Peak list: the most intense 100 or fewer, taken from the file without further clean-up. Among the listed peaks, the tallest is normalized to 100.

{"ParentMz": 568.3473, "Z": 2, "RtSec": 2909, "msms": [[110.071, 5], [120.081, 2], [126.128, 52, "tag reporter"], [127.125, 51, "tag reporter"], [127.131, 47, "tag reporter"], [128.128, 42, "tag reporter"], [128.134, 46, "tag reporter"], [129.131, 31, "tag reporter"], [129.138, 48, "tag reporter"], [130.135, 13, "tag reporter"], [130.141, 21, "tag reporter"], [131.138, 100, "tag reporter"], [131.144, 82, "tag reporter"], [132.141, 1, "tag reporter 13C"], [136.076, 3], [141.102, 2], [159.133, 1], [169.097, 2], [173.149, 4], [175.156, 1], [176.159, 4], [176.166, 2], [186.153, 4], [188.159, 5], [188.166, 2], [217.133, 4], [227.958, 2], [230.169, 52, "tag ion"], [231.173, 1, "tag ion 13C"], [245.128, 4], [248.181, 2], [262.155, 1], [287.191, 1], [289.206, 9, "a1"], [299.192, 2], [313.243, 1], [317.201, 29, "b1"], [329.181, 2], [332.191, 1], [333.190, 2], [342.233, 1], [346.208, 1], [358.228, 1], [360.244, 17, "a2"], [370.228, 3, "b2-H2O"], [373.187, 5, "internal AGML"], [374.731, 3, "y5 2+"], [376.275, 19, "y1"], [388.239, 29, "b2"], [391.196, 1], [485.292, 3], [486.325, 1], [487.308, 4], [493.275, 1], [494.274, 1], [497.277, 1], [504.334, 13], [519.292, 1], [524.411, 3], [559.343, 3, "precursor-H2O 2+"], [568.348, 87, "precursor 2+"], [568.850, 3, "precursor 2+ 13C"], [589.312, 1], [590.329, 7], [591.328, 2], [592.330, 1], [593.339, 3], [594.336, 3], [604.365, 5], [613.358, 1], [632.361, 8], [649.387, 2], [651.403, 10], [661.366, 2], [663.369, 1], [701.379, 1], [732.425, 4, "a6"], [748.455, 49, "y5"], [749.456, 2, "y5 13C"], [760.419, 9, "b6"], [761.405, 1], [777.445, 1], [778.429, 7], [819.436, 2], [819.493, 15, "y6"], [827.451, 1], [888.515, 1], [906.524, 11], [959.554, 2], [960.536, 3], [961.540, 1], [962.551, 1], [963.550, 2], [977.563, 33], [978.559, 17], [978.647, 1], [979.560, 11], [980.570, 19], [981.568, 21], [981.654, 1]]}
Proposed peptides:
#1 [+229.1629]-SAGMLAK[+229.1629]: tentative, 60%
Observed mass: 1134.680 Da

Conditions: The sample is from Drosophila melanogaster. Recorded for this sample: material: embryos; time: 18-24 h after egg laying; extract: anti-HA immunoprecipitation; mixed conditions: BRWD3-HA IP and Oregon-R control IP, 3 replicates each. The sample was digested using trypsin. The instrument was Orbitrap Fusion, and the fragmentation method was HCD.